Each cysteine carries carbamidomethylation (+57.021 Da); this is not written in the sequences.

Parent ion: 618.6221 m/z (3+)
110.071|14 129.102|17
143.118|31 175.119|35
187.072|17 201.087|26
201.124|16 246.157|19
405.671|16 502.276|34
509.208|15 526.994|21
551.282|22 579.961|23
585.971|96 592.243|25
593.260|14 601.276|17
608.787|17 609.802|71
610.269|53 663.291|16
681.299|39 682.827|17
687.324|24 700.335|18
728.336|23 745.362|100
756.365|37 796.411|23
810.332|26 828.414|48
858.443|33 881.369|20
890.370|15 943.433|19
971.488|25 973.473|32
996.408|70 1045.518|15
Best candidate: GHGADATAEADLQDNAAAR
Estimated confidence: probable, 90%
Other candidates: n/a
PTMs: none; Elemental formula: C73H116N26O31; Calculated monoisotopic mass: 1852.8300 Da; Mass error: +7.8 ppm; Explained intensity: 53%; Taxon: Toxoplasma gondii; Residues whose order the peaks leave open: G1-A6, Q13-D14, N15-A17
Interpreted peaks: 175.119 y_1, 246.157 y_2, 502.276 y_5, 745.362 y_7, 858.443 y_8, 973.473 y_9, 509.208 b_6, 610.269 b_7, 681.299 b_8, 810.332 b_9, 405.671 b_9²⁺, 881.369 b_10, 996.408 b_11, 728.336 y_7-NH3, 700.335 y_14-NH3²⁺, 592.243 b_7-H2O, 663.291 b_8-H2O, 187.072 int(AD), 201.087 int(AE), 110.071 imm. H

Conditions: Sample origin: Toxoplasma gondii ME49. Experimental condition: strain: ME49; extract: in-gel tryptic digest. Digestion was done with trypsin. Mass spectrometer: Orbitrap Eclipse.